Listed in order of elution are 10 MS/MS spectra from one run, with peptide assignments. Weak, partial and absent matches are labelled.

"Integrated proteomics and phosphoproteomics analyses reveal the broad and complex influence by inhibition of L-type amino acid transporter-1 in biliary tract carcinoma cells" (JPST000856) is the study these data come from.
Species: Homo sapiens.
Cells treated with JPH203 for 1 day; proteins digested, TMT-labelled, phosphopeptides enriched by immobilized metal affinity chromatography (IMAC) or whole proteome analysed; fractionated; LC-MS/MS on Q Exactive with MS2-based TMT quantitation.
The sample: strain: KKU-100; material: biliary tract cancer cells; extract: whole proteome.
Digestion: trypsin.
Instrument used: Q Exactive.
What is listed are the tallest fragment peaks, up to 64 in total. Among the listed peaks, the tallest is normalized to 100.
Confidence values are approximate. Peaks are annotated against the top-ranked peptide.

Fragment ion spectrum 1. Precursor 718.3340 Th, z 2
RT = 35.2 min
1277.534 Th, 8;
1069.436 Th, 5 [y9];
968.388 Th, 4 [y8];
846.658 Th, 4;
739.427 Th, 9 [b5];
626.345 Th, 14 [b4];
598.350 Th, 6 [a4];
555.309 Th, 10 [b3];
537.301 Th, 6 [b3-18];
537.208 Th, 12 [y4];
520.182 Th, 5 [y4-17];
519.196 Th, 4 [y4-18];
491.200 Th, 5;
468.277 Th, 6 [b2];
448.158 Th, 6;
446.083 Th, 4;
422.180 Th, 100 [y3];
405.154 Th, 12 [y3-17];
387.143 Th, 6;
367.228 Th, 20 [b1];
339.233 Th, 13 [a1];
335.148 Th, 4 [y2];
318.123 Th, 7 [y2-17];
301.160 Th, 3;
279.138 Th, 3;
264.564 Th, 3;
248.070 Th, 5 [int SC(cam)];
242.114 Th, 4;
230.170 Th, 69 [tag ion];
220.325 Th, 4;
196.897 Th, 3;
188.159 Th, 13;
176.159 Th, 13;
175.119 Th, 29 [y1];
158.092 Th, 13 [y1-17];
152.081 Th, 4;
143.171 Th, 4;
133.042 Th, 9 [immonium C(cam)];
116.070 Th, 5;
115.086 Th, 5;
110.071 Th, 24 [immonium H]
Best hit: (tmt)-HTSALC(cam)N(deam)SC(cam)R - near certain
Modified residues: a TMT 6/10/11-plex tag on the N-terminus, carbamidomethylation on C6, deamidation on N7 and carbamidomethylation on C9; Mass error: -0.9 ppm; Measured neutral mass: 1434.653 Da; Residues the ladder does not order: none

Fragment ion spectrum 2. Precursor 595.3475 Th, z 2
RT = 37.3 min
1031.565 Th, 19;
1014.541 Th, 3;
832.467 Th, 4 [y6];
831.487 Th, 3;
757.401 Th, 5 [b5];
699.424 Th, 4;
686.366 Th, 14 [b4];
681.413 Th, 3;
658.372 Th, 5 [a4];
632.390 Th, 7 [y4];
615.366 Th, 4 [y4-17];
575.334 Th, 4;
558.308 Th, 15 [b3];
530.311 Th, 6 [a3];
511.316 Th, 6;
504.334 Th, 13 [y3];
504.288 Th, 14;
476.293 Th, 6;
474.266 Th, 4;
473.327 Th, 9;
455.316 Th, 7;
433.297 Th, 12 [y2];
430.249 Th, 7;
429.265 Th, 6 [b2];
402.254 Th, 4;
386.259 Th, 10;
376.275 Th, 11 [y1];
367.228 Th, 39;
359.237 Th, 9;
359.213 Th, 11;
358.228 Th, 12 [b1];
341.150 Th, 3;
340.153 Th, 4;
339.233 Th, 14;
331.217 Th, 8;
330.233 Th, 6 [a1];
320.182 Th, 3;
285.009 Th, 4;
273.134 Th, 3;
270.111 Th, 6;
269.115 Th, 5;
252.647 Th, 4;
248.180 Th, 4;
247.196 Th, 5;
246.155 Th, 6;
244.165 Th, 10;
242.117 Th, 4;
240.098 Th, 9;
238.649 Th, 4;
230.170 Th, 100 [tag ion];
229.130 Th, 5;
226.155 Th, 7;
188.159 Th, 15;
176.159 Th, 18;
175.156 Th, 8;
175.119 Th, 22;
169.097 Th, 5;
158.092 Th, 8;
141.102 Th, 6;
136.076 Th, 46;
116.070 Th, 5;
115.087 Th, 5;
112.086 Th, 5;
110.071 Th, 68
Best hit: (tmt)-QAQ(deam)QAGK(tmt) - toss-up; (tmt)-Q(deam)AQQAGK(tmt) - long shot
Measured neutral mass: 1188.680 Da

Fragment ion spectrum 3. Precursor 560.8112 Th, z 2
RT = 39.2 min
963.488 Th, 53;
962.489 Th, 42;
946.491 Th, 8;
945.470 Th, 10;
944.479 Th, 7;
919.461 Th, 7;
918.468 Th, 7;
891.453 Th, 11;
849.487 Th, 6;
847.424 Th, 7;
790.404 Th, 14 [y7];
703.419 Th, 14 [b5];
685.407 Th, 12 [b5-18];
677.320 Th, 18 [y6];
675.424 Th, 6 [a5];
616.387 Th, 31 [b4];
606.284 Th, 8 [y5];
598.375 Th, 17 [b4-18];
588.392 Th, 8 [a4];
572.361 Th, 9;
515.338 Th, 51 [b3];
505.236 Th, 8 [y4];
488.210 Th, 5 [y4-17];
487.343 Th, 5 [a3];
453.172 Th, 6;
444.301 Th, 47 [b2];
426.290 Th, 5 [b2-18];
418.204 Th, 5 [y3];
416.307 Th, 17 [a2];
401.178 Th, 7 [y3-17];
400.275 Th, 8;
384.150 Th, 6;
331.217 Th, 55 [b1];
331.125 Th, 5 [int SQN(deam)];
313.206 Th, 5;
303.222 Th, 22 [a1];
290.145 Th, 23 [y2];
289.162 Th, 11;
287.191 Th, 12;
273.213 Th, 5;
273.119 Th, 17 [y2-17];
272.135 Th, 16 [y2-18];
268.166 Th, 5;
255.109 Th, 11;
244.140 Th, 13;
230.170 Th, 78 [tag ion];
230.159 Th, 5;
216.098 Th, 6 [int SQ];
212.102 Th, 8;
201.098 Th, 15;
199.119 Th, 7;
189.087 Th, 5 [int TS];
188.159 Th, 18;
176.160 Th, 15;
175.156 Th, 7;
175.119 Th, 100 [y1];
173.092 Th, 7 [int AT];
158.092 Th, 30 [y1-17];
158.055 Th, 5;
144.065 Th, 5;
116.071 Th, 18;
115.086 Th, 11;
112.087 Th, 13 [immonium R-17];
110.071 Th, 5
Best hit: (tmt)-TIATSQN(deam)R - near certain
Modified residues: a TMT 6/10/11-plex tag on the N-terminus and deamidation on N7; Mass error: -0.8 ppm; Measured neutral mass: 1119.608 Da; Residues the ladder does not order: none

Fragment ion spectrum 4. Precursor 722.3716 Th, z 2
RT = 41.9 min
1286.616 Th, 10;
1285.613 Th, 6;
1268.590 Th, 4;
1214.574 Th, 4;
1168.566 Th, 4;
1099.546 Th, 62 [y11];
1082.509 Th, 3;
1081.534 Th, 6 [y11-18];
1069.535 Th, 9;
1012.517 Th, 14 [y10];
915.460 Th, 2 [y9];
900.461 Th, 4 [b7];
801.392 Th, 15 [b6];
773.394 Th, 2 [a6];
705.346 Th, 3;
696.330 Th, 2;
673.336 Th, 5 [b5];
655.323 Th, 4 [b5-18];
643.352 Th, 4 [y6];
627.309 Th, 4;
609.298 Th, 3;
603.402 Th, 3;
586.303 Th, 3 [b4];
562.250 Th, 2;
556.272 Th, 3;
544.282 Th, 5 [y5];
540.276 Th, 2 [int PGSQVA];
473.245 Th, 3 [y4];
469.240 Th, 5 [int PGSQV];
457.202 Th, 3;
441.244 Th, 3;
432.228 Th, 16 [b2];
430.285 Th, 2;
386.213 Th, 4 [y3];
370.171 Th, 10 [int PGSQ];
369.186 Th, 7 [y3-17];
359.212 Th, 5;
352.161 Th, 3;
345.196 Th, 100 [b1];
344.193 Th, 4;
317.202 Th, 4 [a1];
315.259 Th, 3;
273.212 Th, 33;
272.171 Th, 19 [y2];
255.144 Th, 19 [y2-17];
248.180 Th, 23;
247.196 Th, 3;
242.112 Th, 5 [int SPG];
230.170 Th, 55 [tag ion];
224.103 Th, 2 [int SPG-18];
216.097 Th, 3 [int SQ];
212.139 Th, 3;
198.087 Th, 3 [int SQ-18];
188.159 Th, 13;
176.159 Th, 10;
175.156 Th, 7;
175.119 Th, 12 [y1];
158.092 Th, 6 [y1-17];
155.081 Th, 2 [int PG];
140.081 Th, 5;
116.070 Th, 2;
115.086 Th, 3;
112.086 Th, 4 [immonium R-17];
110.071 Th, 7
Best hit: (tmt)-N(deam)SPGSQVASNPR - near certain
Modified residues: a TMT 6/10/11-plex tag on the N-terminus and deamidation on N1; Mass error: -2.1 ppm; Measured neutral mass: 1442.729 Da; Residues the ladder does not order: none

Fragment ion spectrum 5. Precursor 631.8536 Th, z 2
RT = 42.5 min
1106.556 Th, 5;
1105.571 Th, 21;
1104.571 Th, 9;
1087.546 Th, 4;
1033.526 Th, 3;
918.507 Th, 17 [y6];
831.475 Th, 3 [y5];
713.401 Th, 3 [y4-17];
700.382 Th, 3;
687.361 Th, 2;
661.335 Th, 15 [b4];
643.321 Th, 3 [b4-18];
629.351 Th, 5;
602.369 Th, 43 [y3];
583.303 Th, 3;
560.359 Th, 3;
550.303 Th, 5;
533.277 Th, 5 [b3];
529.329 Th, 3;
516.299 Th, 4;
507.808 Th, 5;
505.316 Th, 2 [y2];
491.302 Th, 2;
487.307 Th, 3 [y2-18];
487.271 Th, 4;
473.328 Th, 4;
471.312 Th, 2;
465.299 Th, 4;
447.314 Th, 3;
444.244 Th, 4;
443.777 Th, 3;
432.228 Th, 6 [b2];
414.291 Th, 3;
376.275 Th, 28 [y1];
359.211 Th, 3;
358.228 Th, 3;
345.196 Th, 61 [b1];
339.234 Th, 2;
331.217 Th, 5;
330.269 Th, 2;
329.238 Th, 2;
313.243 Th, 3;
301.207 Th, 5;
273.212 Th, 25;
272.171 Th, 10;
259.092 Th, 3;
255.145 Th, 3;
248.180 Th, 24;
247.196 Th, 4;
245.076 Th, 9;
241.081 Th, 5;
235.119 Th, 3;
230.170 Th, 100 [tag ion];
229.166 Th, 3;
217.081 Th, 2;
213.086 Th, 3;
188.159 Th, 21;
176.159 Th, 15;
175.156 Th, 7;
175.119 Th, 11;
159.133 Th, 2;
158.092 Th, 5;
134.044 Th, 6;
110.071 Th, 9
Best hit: (tmt)-N(deam)STQPEK(tmt) - near certain
Modified residues: a TMT 6/10/11-plex tag on the N-terminus, deamidation on N1 and a TMT 6/10/11-plex tag on K7; Mass error: +0.5 ppm; Measured neutral mass: 1261.693 Da; Residues the ladder does not order: none

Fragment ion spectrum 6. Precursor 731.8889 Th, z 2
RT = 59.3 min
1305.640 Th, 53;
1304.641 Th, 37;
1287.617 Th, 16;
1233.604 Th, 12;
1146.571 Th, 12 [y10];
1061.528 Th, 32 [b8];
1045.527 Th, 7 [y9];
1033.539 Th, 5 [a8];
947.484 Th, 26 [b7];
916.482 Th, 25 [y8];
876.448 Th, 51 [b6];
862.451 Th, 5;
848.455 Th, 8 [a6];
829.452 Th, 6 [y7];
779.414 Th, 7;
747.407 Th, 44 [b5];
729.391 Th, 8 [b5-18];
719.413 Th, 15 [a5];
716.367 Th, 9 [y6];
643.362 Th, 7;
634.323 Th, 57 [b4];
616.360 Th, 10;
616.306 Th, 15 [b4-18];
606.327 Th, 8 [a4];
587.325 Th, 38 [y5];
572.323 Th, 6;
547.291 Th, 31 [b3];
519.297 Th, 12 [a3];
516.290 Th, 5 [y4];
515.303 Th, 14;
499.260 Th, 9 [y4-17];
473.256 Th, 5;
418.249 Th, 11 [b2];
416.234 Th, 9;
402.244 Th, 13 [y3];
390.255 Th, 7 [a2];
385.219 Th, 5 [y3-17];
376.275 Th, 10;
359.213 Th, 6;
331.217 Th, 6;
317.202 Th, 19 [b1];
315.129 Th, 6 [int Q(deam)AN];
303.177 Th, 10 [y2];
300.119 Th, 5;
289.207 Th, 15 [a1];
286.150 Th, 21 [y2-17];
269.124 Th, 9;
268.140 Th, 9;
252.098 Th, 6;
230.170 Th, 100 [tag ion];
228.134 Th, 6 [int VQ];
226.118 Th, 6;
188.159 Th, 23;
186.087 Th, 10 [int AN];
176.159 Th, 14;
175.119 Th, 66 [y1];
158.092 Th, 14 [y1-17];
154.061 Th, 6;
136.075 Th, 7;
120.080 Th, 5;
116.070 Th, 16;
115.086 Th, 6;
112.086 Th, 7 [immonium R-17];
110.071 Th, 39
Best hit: (tmt)-STESLQ(deam)ANVQR - near certain
Modified residues: a TMT 6/10/11-plex tag on the N-terminus and deamidation on Q6; Mass error: +0.4 ppm; Measured neutral mass: 1461.763 Da; Residues the ladder does not order: none

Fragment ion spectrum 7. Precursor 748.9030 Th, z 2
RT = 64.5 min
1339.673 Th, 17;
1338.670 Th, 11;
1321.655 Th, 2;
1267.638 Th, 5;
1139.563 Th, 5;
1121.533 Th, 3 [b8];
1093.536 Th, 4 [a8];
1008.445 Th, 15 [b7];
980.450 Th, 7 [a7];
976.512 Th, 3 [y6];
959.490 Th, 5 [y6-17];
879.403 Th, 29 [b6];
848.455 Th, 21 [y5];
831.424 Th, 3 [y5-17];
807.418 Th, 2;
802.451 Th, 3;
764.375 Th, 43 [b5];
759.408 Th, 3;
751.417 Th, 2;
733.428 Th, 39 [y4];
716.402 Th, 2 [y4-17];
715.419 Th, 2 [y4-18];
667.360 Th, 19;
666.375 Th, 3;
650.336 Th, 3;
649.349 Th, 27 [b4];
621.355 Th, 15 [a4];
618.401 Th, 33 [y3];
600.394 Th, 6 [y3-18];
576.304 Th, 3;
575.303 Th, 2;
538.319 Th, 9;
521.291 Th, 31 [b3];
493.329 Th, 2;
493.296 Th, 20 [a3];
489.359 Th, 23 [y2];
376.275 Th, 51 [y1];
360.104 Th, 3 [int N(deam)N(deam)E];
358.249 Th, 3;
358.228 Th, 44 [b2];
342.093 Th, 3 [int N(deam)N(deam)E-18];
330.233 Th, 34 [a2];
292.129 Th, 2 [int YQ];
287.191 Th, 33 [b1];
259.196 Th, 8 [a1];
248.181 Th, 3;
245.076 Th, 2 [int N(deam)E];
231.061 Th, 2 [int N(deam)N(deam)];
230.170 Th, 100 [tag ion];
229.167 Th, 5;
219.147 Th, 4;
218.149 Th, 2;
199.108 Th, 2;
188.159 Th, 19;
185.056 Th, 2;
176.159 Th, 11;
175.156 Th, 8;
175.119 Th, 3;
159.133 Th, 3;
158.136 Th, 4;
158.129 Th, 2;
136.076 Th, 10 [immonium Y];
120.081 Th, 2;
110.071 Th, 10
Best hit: (tmt)-GAYQN(deam)N(deam)EIK(tmt) - near certain
Modified residues: a TMT 6/10/11-plex tag on the N-terminus, deamidation on N5, deamidation on N6 and a TMT 6/10/11-plex tag on K9; Mass error: -0.6 ppm; Measured neutral mass: 1495.791 Da; Residues the ladder does not order: none

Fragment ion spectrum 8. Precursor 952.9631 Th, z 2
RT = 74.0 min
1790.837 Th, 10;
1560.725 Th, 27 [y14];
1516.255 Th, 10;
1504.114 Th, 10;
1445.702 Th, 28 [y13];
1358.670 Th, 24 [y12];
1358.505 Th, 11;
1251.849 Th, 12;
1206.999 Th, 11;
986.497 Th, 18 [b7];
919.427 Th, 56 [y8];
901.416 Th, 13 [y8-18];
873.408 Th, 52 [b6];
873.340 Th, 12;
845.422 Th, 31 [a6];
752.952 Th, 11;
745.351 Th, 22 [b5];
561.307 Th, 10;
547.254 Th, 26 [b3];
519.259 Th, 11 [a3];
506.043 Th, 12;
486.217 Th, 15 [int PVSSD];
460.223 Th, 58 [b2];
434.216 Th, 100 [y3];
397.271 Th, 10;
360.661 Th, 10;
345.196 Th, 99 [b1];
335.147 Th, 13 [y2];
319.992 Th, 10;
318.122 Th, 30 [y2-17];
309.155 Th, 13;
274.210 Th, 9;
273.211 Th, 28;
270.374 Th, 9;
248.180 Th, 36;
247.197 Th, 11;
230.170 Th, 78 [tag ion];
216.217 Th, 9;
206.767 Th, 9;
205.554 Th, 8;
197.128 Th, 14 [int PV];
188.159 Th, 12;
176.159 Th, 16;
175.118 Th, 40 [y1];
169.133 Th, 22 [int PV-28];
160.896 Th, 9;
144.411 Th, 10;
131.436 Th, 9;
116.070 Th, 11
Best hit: (tmt)-N(deam)DSPTQIPVSSDVC(cam)R - near certain
Modified residues: a TMT 6/10/11-plex tag on the N-terminus, deamidation on N1 and carbamidomethylation on C14; Mass error: -1.7 ppm; Measured neutral mass: 1903.912 Da; Residues the ladder does not order: P4-T5, P8-D12

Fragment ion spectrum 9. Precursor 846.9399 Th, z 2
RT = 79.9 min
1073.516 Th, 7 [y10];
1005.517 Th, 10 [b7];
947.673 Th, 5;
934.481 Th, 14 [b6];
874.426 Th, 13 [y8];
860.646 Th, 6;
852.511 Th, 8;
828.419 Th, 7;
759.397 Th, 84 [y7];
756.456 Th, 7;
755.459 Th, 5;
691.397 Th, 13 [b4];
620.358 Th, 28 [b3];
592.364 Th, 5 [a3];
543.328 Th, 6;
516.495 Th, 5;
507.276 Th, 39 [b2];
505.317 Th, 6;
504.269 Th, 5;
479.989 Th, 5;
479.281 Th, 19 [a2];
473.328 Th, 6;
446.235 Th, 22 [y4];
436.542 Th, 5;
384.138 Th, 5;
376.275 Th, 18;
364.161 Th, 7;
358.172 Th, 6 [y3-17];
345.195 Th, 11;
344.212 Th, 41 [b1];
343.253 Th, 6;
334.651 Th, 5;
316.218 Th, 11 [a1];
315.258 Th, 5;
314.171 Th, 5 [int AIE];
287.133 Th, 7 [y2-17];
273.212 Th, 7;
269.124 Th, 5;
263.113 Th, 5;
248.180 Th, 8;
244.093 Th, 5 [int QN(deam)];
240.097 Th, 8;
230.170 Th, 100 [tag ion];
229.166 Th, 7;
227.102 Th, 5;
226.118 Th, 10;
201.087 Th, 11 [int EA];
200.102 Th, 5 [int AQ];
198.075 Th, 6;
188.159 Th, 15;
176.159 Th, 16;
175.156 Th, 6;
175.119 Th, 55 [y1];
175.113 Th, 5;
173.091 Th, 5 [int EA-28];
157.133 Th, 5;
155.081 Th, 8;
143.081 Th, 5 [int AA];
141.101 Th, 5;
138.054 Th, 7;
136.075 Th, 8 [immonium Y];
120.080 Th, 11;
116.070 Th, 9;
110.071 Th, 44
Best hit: (tmt)-NYIAQN(deam)AIEAAER - near certain
Modified residues: a TMT 6/10/11-plex tag on the N-terminus and deamidation on N6; Mass error: -1.7 ppm; Measured neutral mass: 1691.865 Da; Residues the ladder does not order: I8-E9, A10-E12

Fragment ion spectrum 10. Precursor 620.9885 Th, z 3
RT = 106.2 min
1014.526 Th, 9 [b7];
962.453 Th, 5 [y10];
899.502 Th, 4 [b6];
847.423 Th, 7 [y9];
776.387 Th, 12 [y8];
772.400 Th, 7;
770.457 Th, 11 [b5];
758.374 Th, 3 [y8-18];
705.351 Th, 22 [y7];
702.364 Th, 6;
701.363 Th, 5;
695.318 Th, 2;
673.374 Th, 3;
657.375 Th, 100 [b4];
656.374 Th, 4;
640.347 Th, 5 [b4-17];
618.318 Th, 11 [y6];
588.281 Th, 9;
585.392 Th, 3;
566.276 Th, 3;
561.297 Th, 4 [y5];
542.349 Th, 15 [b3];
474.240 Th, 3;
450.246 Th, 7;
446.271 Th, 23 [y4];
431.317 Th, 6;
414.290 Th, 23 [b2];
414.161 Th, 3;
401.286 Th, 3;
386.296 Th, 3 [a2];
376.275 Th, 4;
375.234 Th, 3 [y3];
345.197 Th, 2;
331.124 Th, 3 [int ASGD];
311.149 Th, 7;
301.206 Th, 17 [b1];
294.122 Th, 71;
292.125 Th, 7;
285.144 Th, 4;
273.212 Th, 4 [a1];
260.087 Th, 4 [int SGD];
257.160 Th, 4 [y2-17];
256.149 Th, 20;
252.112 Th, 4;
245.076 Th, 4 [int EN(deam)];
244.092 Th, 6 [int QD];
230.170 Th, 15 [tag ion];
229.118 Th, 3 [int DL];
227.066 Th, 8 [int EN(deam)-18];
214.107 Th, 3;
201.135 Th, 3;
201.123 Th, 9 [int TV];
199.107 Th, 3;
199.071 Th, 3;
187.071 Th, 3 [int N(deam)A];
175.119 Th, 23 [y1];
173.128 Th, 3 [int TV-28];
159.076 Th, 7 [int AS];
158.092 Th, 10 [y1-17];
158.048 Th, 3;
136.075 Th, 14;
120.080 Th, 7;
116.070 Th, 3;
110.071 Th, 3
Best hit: (tmt)-ALQDLEN(deam)AASGDATVR - near certain
Modified residues: a TMT 6/10/11-plex tag on the N-terminus and deamidation on N7; Mass error: +0.5 ppm; Measured neutral mass: 1859.944 Da; Residues the ladder does not order: T14-V15